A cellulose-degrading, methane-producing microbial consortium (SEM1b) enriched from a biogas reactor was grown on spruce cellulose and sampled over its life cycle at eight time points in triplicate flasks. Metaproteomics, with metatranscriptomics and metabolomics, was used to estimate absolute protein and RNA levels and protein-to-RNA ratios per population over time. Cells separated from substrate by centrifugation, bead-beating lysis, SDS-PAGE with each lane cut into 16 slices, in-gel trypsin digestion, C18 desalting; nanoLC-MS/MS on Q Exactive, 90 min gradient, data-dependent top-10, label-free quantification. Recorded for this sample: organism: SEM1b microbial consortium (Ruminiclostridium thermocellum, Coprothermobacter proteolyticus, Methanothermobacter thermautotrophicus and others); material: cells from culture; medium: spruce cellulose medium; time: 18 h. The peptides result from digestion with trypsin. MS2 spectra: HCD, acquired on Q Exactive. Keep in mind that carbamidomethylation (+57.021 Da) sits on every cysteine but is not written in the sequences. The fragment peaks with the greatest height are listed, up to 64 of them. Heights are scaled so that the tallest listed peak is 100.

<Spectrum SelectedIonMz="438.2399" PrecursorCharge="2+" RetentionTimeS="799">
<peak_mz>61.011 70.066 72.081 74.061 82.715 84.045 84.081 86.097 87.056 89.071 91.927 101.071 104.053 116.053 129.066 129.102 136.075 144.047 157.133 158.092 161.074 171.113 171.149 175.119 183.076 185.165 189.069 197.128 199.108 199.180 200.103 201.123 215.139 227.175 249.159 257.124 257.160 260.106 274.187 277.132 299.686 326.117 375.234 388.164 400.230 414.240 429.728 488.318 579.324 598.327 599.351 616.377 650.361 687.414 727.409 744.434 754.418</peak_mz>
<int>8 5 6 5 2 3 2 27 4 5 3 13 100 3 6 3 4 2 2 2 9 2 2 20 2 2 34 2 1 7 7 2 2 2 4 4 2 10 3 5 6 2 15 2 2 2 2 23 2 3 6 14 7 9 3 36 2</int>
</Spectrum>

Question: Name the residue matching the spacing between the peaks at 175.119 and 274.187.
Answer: The spacing of 99.068 matches valine (V), whose residue mass is 99.068.

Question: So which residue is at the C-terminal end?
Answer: Arginine, symbol R.

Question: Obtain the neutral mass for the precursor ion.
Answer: From (m/z − 1.00728) × 2 we get 874.465 Da.

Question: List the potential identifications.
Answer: MGAQLTVR, probability 99%

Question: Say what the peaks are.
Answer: 72.081 is imm. V, 74.061 is imm. T, 84.045 is imm. Q-17, 86.097 is imm. L/I, 101.071 is imm. Q, 104.053 is imm. M, 129.066 is int GA, 158.092 is y1-17, 161.074 is a2, 175.119 is y1, 189.069 is b2, 197.128 is int LT-18, 200.103 is int AQ, 201.123 is int TV, 215.139 is int LT, 257.124 is int GAQ, 257.160 is y2-17, 260.106 is b3, 274.187 is y2, 299.686 is y5-18^2, 375.234 is y3, 388.164 is b4, 429.728 is p-17^2, 488.318 is y4, 599.351 is y5-17, 616.377 is y5, 687.414 is y6, 727.409 is y7-17, 744.434 is y7

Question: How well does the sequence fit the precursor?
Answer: Theoretical m/z 438.2420; mass error -4.8 ppm.

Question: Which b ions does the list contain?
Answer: b2, b3 and b4.

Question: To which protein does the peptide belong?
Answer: Membrane protease subunit, stomatin/prohibitin family, contains C-terminal Zn-ribbon domain (Cthe_1756, A3DG98, Acetivibrio thermocellus), residues 38 to 45.